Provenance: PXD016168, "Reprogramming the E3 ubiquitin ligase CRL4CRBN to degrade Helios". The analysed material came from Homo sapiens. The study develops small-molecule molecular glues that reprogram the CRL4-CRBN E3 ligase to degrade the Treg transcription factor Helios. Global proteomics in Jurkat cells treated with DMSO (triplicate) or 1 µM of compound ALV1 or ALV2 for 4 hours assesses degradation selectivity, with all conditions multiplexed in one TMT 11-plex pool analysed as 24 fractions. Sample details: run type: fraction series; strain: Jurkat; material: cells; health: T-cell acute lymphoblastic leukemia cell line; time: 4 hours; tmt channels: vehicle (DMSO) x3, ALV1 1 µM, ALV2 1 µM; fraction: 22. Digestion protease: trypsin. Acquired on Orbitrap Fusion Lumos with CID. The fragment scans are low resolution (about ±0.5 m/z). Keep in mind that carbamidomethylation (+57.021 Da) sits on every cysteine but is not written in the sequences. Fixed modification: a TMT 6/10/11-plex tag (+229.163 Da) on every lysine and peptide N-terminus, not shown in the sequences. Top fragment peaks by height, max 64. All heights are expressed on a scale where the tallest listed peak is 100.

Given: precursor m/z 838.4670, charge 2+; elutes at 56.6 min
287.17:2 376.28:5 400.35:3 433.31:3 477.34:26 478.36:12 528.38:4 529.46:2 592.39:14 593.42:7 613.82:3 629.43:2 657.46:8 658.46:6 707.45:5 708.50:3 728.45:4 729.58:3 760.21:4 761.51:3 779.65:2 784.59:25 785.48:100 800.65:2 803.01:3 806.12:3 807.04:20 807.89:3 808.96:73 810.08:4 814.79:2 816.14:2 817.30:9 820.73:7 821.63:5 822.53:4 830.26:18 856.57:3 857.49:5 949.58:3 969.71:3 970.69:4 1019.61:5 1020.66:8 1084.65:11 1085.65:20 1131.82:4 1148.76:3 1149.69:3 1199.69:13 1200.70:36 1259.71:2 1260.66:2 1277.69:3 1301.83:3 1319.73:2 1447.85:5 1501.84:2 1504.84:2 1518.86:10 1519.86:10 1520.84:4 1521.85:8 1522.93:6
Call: GLQEAQLDDTK
Certainty: very strong, 99%
PTMs: only the fixed ones | Theoretical neutral mass: 1674.9194 Da | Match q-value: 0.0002 | Protein: FYVE and coiled-coil domain-containing protein 1 (FYCO1, Q9BQS8) | Taxon: Homo sapiens | Measured neutral mass: 1674.919 Da | Residues the ladder does not order: none
Explained peaks: 287.17 [b1] | 376.28 [y1] | 400.35 [b2] | 477.34 [y2] | 528.38 [b3] | 592.39 [y3] | 593.42 [y3 M+1] | 629.43 [a4] | 657.46 [b4] | 707.45 [y4] | 728.45 [b5] | 856.57 [b6] | 969.71 [b7] | 1019.61 [y7] | 1084.65 [b8] | 1148.76 [y8] | 1199.69 [b9] | 1259.71 [y9-NH3] | 1260.66 [y9-NH3 M+1]